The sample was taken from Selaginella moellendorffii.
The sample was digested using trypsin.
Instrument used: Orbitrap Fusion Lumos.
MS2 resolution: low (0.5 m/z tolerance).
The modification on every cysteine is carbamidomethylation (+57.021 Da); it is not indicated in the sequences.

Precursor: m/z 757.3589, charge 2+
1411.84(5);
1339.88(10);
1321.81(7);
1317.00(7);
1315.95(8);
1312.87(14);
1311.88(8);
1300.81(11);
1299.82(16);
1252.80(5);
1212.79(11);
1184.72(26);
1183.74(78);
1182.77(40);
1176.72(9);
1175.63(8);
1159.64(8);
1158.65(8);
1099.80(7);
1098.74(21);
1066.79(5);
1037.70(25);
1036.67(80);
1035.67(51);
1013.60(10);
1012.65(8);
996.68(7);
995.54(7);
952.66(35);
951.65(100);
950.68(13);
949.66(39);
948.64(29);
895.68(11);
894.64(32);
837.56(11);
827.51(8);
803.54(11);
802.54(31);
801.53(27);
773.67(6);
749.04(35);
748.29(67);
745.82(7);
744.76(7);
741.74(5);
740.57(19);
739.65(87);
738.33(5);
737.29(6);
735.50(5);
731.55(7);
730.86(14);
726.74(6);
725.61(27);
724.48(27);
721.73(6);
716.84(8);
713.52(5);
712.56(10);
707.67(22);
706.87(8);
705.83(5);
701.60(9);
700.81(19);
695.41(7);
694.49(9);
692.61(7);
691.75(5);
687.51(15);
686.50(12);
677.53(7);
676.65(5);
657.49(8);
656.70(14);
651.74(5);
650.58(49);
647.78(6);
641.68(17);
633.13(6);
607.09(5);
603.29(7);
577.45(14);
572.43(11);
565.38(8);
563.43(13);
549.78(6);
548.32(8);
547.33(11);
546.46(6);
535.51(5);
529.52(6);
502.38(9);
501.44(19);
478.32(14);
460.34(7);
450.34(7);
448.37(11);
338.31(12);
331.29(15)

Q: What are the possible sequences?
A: {"ITSNFGGLM[Oxidation]EWSR": "99%"}

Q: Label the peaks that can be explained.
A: 448.37 -> y3, 535.51 -> a5, 546.46 -> b5-NH3, 563.43 -> b5, 577.45 -> y4, 607.09 -> y10^2+, 650.58 -> y11^2+, 677.53 -> b7, 724.48 -> y5, 748.29 -> p-H2O^2+, 773.67 -> b8-NH3, 837.56 -> y6, 894.64 -> y7, 895.68 -> y7 13C, 951.65 -> y8, 952.66 -> y8 13C, 1066.79 -> b10, 1098.74 -> y9, 1099.80 -> y9 13C, 1212.79 -> y10, 1252.80 -> b11, 1299.82 -> y11, 1300.81 -> y11 13C, 1321.81 -> b12-H2O, 1339.88 -> b12

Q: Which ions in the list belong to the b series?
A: b5, b7, b10, b11 and b12.

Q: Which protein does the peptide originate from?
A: Bet v I/Major latex protein domain-containing protein (SELMODRAFT_406131, D8R1D3), residues 22 to 34 (shared; other genes: 1).

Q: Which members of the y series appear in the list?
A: y3, y4, y5, y6, y7, y8, y9, y10 and y11.

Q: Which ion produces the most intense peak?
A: m/z 951.65 is identified as y8, representing the last 8 residues (GGLMEWSR), charge 1+.